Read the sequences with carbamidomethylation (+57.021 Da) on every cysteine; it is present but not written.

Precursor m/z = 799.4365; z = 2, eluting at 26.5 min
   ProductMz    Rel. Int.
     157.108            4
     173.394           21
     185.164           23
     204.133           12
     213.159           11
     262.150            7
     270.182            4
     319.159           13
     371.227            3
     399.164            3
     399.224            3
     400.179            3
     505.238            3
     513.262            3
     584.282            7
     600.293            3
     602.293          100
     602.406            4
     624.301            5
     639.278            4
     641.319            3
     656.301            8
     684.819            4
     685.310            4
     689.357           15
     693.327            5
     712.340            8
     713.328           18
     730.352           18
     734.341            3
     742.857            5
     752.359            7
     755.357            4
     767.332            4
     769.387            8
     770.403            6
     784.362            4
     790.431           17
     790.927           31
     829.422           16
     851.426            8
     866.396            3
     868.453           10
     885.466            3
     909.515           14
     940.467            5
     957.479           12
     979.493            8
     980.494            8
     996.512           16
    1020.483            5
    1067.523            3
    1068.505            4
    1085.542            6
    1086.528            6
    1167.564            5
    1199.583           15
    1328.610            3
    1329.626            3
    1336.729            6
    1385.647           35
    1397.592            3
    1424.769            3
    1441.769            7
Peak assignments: 262.15 -> y2 +SR | 505.24 -> y4 +NE | 689.36 -> y6 +AL | 1441.77 -> y14 | 909.52 -> b9 | 1336.73 -> b13 | 157.11 -> y1-H2O | 790.43 -> precursor-H2O++ | 790.93 -> precursor-NH3++
Possible sequences:
1. RPAVVISADALNESR, 90%
PTMs: none | Theoretical neutral mass: 1596.8584 Da | Share of listed intensity explained: 17% | Bonds covered: 4 of 14 | Protein: mRNA interferase (mazF9, A0A0D8FWG6) | Location: 25-39 | Neutral mass: 1596.858 Da

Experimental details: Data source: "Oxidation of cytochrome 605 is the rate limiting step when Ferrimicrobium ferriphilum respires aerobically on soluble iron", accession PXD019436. The material is from Ferrimicrobium acidiphilum DSM 19497. Sample details: run type: fraction series; strain: DSM 19497; material: cells; fraction: basic reverse phase fraction 08. enzyme=trypsin. Instrument: Orbitrap Fusion; fragmentation: HCD.